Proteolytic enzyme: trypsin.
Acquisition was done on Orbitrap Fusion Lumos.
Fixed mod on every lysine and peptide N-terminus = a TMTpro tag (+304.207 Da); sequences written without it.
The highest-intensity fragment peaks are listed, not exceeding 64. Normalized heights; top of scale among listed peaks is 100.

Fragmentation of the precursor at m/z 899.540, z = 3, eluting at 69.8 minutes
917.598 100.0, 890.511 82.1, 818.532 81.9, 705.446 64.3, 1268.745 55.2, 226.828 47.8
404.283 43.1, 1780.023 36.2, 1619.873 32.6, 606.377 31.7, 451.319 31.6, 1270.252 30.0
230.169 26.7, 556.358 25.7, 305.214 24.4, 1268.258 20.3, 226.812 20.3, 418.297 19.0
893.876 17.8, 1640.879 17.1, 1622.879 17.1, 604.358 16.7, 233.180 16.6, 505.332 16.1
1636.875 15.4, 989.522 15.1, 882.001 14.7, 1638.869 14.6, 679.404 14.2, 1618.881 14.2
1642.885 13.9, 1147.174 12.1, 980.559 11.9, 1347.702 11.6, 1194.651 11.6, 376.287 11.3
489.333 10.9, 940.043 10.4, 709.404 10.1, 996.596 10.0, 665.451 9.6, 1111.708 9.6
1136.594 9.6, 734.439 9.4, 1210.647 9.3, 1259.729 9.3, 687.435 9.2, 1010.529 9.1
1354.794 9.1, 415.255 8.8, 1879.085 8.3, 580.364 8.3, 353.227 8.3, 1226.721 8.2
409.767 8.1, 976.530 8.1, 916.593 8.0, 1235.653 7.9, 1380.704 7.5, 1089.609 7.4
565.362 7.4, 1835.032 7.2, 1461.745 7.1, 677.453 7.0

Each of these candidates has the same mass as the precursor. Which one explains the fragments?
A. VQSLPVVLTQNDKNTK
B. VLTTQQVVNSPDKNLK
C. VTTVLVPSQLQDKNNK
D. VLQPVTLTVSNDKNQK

C, i.e. VTTVLVPSQLQDKNNK.

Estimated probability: 0.99
What each peak is:
| m/z | ion |
|---|---|
| 305.214 | cleaved tag |
| 376.287 | a1 |
| 404.283 | b1 |
| 415.255 | TTVL internal |
| 451.319 | y1 |
| 505.332 | b2 |
| 556.358 | y4++ |
| 565.362 | y2 |
| 606.377 | b3 |
| 677.453 | a4 |
| 679.404 | y3 |
| 687.435 | b4-H2O |
| 705.446 | b4 |
| 734.439 | y7++ |
| 818.532 | b5 |
| 882.001 | y10-NH3++ |
| 890.511 | y10++ |
| 893.876 | p-NH3+++ |
| 917.598 | b6 |
| 940.043 | y11++ |
| 996.596 | y12++ |
| 1111.708 | y4 |
| 1147.174 | y15++ |
| 1226.721 | y5 |
| 1354.794 | y6 |
| 1780.023 | y10 |
| 1879.085 | y11 |
Another precursor seems to contribute: LADVDSAIEEK (2+), giving b2 489.333, y2 580.364, b3 604.358, y3 709.404, b7 976.530, y6 980.559, b8 1089.609, y8 1194.651, b10 1347.702